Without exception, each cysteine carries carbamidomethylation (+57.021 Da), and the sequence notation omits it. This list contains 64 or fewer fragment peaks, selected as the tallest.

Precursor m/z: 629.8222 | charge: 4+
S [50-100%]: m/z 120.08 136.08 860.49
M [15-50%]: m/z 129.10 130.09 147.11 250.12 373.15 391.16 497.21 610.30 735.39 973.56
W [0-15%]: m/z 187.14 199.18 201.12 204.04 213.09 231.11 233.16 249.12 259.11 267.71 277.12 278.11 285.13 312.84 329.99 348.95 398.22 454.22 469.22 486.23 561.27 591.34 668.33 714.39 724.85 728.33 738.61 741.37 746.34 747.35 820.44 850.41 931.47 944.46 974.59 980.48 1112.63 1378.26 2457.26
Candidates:
#1 EFNLQNMGLPDFHIPENLFLK | 0.90
Modifications: none | Chemical formula: C117H174N28O32S | Intensity explained: 62% | Protein: Apolipoprotein B-100 (APOB, P04114) | Location: 1260-1280 | Measured neutral mass: 2515.260 Da
Labelled peaks: 120.08: Imm-F; 860.49: y7; 735.39: y12^2; 129.10: y1-H2O; 147.11: y1; 497.21: internal PDFH; 373.15: b3-H2O; 610.30: internal PDFHI; 130.09: y1-NH3; 391.16: b3; 973.56: y8; 213.09: internal PD; 486.23: b4-H2O; 728.33: b6-H2O; 820.44: y14^2; 285.13: internal FH; 746.34: b6; 398.22: internal FHI; 249.12: a2; 259.11: b2-H2O; 277.12: b2

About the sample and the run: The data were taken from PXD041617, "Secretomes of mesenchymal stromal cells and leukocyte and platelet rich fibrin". The biological source of the sample is Homo sapiens. Sample details: material: L-PRF conditioned medium; extract: conditioned medium, 3 kDa ultrafiltration. Proteolytic enzyme: trypsin. MS2 spectra: HCD, acquired on LTQ Orbitrap Elite.